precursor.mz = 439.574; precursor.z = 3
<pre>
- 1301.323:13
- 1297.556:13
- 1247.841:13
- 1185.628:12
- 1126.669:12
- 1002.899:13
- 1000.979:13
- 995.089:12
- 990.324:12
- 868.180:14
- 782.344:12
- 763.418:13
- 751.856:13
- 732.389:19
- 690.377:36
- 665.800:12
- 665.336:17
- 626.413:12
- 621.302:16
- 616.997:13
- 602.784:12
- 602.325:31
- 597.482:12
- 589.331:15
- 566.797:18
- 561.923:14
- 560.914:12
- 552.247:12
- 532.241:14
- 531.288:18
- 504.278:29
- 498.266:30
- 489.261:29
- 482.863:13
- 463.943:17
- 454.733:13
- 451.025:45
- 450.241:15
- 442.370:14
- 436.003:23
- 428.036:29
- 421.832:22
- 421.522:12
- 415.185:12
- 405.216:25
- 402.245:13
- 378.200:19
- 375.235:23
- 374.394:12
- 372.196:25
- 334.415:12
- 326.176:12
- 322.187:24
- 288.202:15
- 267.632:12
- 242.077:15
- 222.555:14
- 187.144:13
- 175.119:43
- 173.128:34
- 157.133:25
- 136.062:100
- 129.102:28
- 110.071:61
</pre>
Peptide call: ALHPAHTVDSIR 99%
Elemental formula: C57H93N19O17
Share of listed intensity explained: 30%
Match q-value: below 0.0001
Fragment ions: H immonium at 110.071; a_2 at 157.133; y_1 at 175.119; y_2 at 288.202; b_3 at 322.187; y_3 at 375.235; y_10^3+ at 378.200; y_7-H2O^2+ at 405.216; y_9-H2O^2+ at 489.261; y_9^2+ at 498.266; y_10^2+ at 566.797; y_5 at 589.331; PAHTVD internal at 621.302; y_6 at 690.377

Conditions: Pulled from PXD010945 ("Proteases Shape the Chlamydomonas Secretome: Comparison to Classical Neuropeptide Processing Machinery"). This one is from Chlamydomonas reinhardtii. The sample: material: soluble secretome of mating gametes; extract: SDS-PAGE gel slice, tryptic digest. The digest was prepared with trypsin. Instrument of acquisition: Orbitrap Fusion.